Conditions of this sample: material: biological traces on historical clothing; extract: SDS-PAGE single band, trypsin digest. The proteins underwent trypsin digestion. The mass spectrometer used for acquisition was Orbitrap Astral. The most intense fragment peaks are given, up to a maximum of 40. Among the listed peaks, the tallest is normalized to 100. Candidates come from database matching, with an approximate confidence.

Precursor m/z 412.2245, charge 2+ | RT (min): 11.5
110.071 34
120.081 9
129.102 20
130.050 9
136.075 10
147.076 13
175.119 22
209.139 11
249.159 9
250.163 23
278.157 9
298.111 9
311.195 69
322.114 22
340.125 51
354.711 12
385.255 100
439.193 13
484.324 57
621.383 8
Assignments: 385.255 y3 | 311.195 y5^2 | 484.324 y4 | 340.125 b3 | 110.071 imm. H | 175.119 y1 | 322.114 b3-H2O | 439.193 b4 | 354.711 y6^2 | 621.383 y5
Likeliest peptide: DSHVPIR (0.98)
Modified residues: none
Share of listed intensity explained: 76%
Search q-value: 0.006
Residues the ladder does not order: P5-I6